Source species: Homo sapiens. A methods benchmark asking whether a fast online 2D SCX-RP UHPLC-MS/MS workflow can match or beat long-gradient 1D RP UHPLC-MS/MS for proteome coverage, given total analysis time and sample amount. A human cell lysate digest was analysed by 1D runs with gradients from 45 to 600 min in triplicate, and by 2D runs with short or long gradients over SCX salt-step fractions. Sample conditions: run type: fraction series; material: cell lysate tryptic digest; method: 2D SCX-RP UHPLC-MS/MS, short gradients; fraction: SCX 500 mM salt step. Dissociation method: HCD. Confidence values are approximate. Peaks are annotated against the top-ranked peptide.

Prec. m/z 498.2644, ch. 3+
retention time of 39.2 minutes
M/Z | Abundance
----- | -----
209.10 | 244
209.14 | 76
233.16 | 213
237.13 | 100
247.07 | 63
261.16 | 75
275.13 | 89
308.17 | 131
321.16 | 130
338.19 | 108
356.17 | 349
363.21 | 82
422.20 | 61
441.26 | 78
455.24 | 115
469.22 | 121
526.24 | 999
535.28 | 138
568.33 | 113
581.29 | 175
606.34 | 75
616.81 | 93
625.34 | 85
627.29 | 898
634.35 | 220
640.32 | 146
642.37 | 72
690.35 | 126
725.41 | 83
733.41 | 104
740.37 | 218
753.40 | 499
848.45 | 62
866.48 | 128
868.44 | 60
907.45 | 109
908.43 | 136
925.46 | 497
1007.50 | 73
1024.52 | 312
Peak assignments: 209.10 [internal AH] | 209.14 [internal HV-CO] | 233.16 [a(2)] | 237.13 [internal HV] | 261.16 [b(2)] | 308.17 [internal AHV] | 321.16 [y(2)-NH3] | 338.19 [y(2)] | 356.17 [internal FAH] | 455.24 [internal FAHV] | 469.22 [y(3)] | 526.24 [y(4)] | 568.33 [b(5)] | 581.29 [y(10)^2+] | 616.81 [y(11)^2+] | 625.34 [b(6)] | 627.29 [y(5)] | 690.35 [y(12)^2+] | 725.41 [a(7)] | 740.37 [y(6)] | 753.40 [b(7)] | 866.48 [b(8)] | 868.44 [y(7)] | 907.45 [y(8)-H2O] | 908.43 [y(8)-NH3] | 925.46 [y(8)] | 1007.50 [y(9)-NH3] | 1024.52 [y(9)]
Top hit: IFAHVGQLTGMYR
Match confidence: 99%
Next best: -
PTMs: none
Monoisotopic mass: 1491.7657 Da
Intensity explained: 84%
From protein: Pre-mRNA-processing-splicing factor 8 (PRPF8, Q6P2Q9)
Location: 581-593
Taxon: Homo sapiens